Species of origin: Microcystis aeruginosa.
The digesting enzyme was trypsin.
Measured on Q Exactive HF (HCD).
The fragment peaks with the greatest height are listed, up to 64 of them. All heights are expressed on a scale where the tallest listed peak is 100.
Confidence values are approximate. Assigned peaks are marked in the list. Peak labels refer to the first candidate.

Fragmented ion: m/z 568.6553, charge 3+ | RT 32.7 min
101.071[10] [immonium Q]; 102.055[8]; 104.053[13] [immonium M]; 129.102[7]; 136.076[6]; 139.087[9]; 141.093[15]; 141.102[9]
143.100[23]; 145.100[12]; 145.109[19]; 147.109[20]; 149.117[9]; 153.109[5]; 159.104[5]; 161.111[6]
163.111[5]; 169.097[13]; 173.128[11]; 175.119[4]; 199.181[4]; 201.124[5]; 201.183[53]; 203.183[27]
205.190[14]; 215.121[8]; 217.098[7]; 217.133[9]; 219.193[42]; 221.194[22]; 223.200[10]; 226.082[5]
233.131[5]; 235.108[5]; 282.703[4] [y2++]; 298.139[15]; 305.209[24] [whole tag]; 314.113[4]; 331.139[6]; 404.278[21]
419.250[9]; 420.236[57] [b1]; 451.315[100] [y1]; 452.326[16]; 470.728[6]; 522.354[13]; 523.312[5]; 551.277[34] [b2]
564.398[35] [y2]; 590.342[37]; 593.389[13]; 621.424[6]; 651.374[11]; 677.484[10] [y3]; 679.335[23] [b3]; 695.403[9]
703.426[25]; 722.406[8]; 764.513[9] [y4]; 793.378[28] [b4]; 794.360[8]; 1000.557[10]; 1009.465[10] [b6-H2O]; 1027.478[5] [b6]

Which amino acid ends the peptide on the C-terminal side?
Lysine (K)

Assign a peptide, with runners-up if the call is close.
[iTRAQ8plex]-N[Deamidated]MQNFSLLK[iTRAQ8plex]
Est. probability: 99%

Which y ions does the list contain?
y1, y2, y3 and y4.

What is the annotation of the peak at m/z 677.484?
The peak at m/z 677.484 is assigned to y3, which represents the last 3 residues (LLK), charge 1+.

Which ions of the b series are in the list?
b1, b2, b3, b4 and b6.